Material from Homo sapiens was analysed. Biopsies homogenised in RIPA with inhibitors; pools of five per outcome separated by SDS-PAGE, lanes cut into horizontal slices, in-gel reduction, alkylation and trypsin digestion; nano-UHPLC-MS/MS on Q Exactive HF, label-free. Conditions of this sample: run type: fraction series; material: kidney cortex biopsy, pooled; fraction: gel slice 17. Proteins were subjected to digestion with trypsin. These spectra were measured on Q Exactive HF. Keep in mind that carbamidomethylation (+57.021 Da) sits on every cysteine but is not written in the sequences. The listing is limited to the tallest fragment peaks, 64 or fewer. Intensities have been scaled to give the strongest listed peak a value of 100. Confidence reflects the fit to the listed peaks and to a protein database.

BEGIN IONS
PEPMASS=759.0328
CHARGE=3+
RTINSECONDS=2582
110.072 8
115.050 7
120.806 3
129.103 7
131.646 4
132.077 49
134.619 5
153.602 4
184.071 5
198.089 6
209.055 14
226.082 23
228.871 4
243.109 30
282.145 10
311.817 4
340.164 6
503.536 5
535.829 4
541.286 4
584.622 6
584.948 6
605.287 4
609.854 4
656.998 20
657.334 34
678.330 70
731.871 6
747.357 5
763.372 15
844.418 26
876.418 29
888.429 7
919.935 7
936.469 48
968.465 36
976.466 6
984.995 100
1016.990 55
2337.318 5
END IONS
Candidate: NQPPSPEFVARPVGVCSM[Oxidation]MR
Estimated confidence: 50%
Runners-up: NQPPSPEFVARPVGVCSMM[Oxidation]R [40%]
The site of the modification is ambiguous.
Protein match: Guanidino acid hydrolase, mitochondrial (AGMAT, Q9BSE5) | Organism: Homo sapiens | Measured neutral mass: 2274.077 Da
Annotated peaks (top candidate):
226.082	b2-NH3
243.109	b2
282.145	PPS internal
340.164	b3
678.330	y18+++
763.372	y13++
844.418	y15-CH4SO++
876.418	y15++
919.935	y16++
936.469	y17-CH4SO++
968.465	y17++
976.466	b18-H2O++
984.995	y18-CH4SO++
1016.990	y18++